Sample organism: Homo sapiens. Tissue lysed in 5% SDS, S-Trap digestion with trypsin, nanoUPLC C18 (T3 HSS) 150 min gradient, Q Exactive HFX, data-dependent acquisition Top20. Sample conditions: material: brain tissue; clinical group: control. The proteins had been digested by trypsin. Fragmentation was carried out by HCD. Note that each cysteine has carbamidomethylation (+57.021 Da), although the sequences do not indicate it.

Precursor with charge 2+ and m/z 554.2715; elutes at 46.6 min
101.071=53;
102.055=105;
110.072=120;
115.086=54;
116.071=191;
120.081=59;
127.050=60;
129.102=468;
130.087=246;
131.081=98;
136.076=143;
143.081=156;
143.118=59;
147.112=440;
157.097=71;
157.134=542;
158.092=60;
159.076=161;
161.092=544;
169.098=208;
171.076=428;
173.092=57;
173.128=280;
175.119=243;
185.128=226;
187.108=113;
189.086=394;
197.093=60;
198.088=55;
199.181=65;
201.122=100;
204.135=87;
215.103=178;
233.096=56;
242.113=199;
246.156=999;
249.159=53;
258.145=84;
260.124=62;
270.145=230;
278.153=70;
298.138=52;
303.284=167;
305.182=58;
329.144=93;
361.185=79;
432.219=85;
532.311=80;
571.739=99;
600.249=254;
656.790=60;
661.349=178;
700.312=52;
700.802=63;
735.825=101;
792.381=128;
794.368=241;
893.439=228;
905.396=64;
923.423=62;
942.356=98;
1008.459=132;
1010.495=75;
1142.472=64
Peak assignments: y1 +K 147.112, y5 532.311, y6 +E 661.349, y7 +M 792.381, y8 +T 893.439, y9 +D 1008.459, b2 +VD 215.103, y1-H2O 129.102, y1-NH3 130.087, y5-NH3++ 258.145, b2-H2O 197.093, b3-H2O 298.138, a2 187.108, Imm-E 102.055
Putative IDs: {"VDTMENSAIK": 0.99}
Elemental formula: C45H78N12O18S | Error: +0.6 ppm | Share of listed intensity explained: 24% | Species: Homo sapiens | Observed mass: 1106.528 Da | Order not fixed by the main ion series: N6-I9